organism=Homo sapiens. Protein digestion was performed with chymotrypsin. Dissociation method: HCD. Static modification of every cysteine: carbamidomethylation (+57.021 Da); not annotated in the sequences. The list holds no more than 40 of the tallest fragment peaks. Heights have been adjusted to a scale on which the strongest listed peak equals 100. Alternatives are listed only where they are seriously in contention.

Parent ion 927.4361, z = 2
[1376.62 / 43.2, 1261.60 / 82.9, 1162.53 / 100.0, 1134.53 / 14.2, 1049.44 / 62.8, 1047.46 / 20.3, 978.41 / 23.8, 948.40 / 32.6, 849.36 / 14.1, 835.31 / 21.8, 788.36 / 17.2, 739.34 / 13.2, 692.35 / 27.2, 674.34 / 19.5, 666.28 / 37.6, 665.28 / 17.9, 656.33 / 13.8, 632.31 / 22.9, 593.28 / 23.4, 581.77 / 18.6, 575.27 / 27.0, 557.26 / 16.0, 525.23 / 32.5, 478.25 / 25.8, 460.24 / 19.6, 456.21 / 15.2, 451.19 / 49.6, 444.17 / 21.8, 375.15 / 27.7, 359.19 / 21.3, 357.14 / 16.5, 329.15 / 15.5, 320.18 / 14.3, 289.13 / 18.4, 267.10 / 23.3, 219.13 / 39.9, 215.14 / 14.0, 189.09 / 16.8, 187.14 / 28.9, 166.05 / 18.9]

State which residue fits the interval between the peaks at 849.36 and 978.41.
A gap of 129.05 fits glutamate (E), residue mass 129.04.

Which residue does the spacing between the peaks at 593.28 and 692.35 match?
Taking the difference yields 99.07, in agreement with valine (V), residue mass 99.07.

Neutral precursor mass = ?
From (m/z − 1.00728) × 2 we get 1852.858 Da.

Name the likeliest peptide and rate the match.
TLCKEGCEAIVDTGTSL
Confidence: almost certain, 99%

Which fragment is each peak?
ion	m/z
a2	187.14
int TS	189.09
b2	215.14
y2	219.13
int CK	289.13
y3	320.18
y4-H2O	359.19
int DTGT	375.15
y5-H2O	460.24
y5	478.25
b9²⁺	525.23
y6-H2O	575.27
b10²⁺	581.77
y6	593.28
b5	632.31
y7-H2O	674.34
y7	692.35
b13²⁺	739.34
b7	849.36
b8	978.41
b9	1049.44
a10	1134.53
b10	1162.53
b11	1261.60
b12	1376.62

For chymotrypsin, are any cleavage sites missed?
The enzyme failed to cut after L2, giving a count of 1.

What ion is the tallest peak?
The peak at m/z 1162.53 is assigned to b10, which represents the first 10 residues (TLCKEGCEAI), charge 1+.

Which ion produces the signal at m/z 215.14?
The signal at m/z 215.14 corresponds to b2, namely the first 2 residues (TL), charge 1+.